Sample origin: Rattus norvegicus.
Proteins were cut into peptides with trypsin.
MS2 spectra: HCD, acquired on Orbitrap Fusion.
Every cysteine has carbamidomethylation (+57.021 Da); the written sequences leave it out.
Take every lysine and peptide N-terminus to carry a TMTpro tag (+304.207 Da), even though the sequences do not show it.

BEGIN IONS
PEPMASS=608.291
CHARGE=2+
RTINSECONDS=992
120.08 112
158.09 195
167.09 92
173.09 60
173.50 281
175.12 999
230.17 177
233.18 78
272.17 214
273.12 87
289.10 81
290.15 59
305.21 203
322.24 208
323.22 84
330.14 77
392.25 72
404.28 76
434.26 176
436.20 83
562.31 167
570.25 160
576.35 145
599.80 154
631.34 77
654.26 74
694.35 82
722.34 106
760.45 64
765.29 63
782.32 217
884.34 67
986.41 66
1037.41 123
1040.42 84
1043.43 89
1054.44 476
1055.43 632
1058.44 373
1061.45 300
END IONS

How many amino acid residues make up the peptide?
Peptide length = 7 residues.

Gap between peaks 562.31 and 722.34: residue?
The difference is 160.03, which corresponds to cysteine (C) with carbamidomethylation, residue mass 160.03.

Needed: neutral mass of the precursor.
1214.567 Da; that is (m/z − 1.00728) times 2.

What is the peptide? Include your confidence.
{"EQCFGDR": 0.99}

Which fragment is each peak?
| m/z | ion |
|---|---|
| 175.12 | y1 |
| 290.15 | y2 |
| 654.26 | y5 |
| 782.32 | y6 |
| 434.26 | b1 |
| 562.31 | b2 |
| 722.34 | b3 |
| 158.09 | y1-17 |
| 273.12 | y2-17 |
| 330.14 | y3-17 |
| 765.29 | y6-17 |
| 694.35 | a3 |
| 120.08 | immonium F |
| 305.21 | tag ion |

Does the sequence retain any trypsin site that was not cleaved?
Zero.

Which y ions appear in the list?
y1, y2, y5 and y6.